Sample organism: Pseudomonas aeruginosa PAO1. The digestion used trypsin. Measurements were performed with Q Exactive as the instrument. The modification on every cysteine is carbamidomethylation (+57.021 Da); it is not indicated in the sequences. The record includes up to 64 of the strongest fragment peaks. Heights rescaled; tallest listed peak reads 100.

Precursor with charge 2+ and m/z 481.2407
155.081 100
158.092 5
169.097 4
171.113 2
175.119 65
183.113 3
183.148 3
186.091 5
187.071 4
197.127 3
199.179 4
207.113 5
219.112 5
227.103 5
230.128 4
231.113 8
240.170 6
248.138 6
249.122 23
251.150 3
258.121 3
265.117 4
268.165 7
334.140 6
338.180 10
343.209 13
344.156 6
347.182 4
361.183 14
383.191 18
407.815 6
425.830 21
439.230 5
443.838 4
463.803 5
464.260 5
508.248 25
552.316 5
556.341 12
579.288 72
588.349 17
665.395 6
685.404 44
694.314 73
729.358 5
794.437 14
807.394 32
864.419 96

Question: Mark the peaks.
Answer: 175.119 [y1], 361.183 [y3], 508.248 [y4], 579.288 [y5], 694.314 [y6], 807.394 [y7], 864.419 [y8], 155.081 [b2], 268.165 [b3], 383.191 [b4], 158.092 [y1-NH3], 344.156 [y3-NH3], 240.170 [a3], 171.113 [internal GI], 187.071 [internal DA], 219.112 [internal AF], 334.140 [internal DAF]

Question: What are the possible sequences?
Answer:
1) PGIDAFADR, 99%